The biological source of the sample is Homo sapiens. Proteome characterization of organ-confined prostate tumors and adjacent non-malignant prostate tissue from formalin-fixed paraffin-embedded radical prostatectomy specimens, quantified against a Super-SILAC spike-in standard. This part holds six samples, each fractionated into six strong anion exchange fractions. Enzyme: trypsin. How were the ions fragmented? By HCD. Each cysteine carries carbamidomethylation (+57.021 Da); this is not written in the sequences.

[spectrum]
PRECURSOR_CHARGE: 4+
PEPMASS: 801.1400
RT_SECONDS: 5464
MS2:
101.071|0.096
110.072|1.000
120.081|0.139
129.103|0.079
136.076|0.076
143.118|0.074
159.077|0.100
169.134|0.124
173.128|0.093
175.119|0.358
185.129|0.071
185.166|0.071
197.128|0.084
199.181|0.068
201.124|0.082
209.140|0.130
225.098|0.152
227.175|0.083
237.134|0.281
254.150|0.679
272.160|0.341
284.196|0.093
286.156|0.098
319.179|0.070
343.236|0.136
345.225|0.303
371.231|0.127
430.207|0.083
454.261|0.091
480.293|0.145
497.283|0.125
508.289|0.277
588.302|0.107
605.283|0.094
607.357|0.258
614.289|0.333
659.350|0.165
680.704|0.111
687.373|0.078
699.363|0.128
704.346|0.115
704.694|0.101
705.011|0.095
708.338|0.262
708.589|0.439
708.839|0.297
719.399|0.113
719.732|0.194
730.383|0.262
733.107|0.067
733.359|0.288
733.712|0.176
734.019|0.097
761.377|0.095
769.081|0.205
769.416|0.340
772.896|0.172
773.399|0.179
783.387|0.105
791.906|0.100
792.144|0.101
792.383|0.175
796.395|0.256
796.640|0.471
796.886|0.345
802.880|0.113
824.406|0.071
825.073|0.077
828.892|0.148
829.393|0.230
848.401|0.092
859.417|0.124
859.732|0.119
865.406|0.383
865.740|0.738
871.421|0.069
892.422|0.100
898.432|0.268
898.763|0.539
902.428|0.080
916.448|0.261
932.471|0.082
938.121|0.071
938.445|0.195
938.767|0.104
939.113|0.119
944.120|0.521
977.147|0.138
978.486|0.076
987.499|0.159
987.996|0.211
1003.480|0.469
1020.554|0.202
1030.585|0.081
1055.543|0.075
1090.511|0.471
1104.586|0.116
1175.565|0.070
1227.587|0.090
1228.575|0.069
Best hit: ASLVHVGSRPYTEFPFGQHSSGEAAQDAVR as its M+1 isotope, probability 0.90
Calculated monoisotopic mass: 3199.5435 Da
Bonds covered: 18 of 29
From protein: von Willebrand factor A domain-containing protein 1 (VWA1, Q6PCB0)
Position in protein: 73-102
Neutral mass: 3200.531 Da (M+1 peak)
Order not fixed by the main ion series: A1-S2, G7-R9, P10-E13, P15-Q18, Q26-D27, A28-V29
Fragment annotation:
- 101.071: imm. Q
- 110.072: imm. H
- 120.081: imm. F
- 136.076: imm. Y
- 159.077: b2
- 173.128: internal SL-CO
- 175.119: y1
- 201.124: internal SL
- 209.140: internal VH-CO
- 225.098: internal HS
- 237.134: internal VH
- 254.150: b3-H2O
- 272.160: b3
- 343.236: a4
- 345.225: y3
- 371.231: b4
- 430.207: internal PFGQ
- 454.261: b9 2+
- 480.293: a5
- 508.289: b5
- 588.302: y5
- 605.283: y12-H2O 2+
- 607.357: b6
- 614.289: y12 2+
- 659.350: y6
- 699.363: b13 2+
- 704.346: b19 3+
- 730.383: y7
- 733.107: y27 4+
- 733.359: b20 3+
- 761.377: y28 4+
- 772.896: b14 2+
- 773.399: b14 2+ 13C
- 796.395: p-H2O 4+
- 796.640: p-NH3 4+
- 796.886: p-NH3 4+ 13C
- 824.406: b23 3+
- 828.892: y16 2+
- 829.393: y16 2+ 13C
- 859.417: y8
- 865.406: y24 3+
- 865.740: y24 3+ 13C
- 898.432: y25 3+
- 898.763: y25 3+ 13C
- 902.428: y17 2+
- 916.448: y9
- 944.120: y26 3+
- 977.147: y27 3+
- 978.486: b18-H2O 2+
- 987.499: b18 2+
- 987.996: b18 2+ 13C
- 1003.480: y10
- 1090.511: y11
- 1227.587: y12